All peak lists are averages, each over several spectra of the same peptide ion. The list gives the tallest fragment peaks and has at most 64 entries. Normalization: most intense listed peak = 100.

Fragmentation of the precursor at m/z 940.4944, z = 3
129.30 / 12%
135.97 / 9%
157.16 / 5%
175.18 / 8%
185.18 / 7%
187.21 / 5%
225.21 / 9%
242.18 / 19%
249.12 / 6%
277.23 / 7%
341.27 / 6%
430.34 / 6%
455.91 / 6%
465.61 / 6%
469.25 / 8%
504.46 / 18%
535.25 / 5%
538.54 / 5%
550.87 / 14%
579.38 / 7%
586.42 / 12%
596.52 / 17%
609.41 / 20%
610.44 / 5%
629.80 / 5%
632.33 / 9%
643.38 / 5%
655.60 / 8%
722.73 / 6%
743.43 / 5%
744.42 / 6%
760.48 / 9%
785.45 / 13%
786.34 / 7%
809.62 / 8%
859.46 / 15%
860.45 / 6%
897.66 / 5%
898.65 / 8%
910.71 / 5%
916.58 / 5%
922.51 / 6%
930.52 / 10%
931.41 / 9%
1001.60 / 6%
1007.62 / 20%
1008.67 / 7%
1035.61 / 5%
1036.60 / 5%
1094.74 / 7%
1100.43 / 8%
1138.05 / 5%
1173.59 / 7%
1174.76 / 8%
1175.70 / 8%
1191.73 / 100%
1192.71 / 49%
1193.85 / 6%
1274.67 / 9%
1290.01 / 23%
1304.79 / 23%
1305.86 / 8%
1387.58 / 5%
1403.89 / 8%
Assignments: 175.18 [y1 +R], 609.41 [y5], 809.62 [y7 +SL], 455.91 [y8 2+ +T], 1007.62 [y9 +P], 504.46 [y9 2+], 1094.74 [y10 +S], 1191.73 [y11 +P], 596.52 [y11 2+], 1304.79 [y12 +L], 1403.89 [y13 +V], 1290.01 [y24 2+], 242.18 [b2 +IQ], 1001.60 [b8], 586.42 [b10 2+ +VA], 157.16 [y1-H2O], 1173.59 [y11-H2O], 225.21 [b2-NH3], 1174.76 [y22-H2O 2+ or y11-NH3], 610.44 [y5 M+1], 1008.67 [y9 M+1], 1192.71 [y11 M+1], 1305.86 [y12 M+1]
Best match: IQPDQQYQVASSAVLPSPTSLPSHLR
Estimated probability: 99%
Could also be: none
Modified residues: none
Formula: C124H199N35O40
Backbone bonds with an ion: 12 of 25
Order not fixed by the main ion series: I1-Q2, P3-Q8, V9-A10, S11-A13, S20-L21, P22-L25

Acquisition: Material from Zea mays was analysed. These are HCD spectra. Fragments were measured at unit resolution, so match them within 0.5 m/z.